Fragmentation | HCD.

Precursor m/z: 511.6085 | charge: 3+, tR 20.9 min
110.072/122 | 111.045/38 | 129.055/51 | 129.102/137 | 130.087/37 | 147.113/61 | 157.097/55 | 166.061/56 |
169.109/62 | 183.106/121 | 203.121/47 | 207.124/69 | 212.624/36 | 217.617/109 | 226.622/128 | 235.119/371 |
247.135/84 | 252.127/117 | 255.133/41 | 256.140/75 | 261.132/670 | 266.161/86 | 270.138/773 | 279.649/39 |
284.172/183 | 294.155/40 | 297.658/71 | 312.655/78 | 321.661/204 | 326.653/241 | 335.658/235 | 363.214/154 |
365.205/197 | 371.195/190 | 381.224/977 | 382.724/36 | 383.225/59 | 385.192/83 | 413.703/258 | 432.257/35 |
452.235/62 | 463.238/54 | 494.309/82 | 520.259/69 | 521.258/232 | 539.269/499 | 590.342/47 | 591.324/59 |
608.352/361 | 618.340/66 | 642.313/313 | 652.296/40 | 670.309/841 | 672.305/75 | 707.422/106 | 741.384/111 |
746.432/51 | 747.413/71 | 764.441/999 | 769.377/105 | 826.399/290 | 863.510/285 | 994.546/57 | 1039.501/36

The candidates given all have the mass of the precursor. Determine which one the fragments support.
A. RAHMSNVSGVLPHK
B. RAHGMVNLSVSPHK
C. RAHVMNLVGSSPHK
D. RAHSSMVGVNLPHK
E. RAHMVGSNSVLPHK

The answer is D. Matched b and y ion counts: 8 for A, 5 for B, 5 for C, 26 for D and 8 for E.

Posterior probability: 0.99
Labelled peaks:
110.072 immonium H
129.102 y1-H2O
130.087 y1-NH3
147.113 y1
157.097 int VG
183.106 b3^2+
207.124 int PH-CO
217.617 b4-H2O^2+
226.622 b4^2+
235.119 int PH
261.132 b5-H2O^2+
266.161 y2-H2O
270.138 b5^2+
284.172 y2
326.653 b6-H2O^2+
335.658 b6^2+
363.214 y3-H2O
365.205 b3
381.224 y3
382.724 y7^2+
385.192 b7^2+
413.703 b8^2+
432.257 y8^2+
452.235 b4
463.238 b9^2+
494.309 y4
520.259 b10^2+
521.258 b5-H2O
539.269 b5
591.324 y5-NH3
608.352 y5
642.313 a6
652.296 b6-H2O
670.309 b6
707.422 y6
741.384 a7
747.413 y7-NH3
764.441 y7
769.377 b7
826.399 b8
863.510 y8
994.546 y9
1039.501 b10